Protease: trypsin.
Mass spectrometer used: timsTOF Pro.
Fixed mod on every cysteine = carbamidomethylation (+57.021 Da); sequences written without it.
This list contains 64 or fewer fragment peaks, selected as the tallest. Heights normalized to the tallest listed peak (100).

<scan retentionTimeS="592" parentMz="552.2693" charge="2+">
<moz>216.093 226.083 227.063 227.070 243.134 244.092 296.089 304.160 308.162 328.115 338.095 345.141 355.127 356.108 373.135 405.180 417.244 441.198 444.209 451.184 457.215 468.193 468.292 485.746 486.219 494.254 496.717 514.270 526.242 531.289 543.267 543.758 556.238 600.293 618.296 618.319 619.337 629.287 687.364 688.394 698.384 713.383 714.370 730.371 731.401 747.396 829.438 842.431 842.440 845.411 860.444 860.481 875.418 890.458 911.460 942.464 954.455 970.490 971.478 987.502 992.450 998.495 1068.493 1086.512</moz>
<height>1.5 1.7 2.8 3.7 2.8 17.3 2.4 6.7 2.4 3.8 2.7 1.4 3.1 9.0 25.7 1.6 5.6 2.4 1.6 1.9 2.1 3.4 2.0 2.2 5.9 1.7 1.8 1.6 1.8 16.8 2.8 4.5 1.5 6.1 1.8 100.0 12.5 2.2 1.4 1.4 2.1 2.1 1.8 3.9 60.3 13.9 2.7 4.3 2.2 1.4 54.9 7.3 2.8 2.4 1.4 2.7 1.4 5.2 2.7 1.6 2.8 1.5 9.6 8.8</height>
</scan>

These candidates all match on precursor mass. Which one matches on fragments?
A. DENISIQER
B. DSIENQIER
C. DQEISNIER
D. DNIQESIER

Result: C, DQEISNIER. Matched b and y ion counts: 1 for A, 2 for B, 9 for C and 2 for D.

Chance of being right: 0.99
Peak labels: b2-18 at 226.08, b2-17 at 227.06, int EI at 243.13, b2 at 244.09, y2 at 304.16, a3 at 345.14, b3-18 at 355.13, b3-17 at 356.11, b3 at 373.14, y3 at 417.24, int EISN at 444.21, y8-18^2 at 485.75, b4 at 486.22, y4 at 531.29, prec-18^2 at 543.27, prec-17^2 at 543.76, y5 at 618.32, y6-17 at 714.37, y6 at 731.40, y7-18 at 842.44, y7 at 860.44, y8-18 at 970.49, y8-17 at 971.48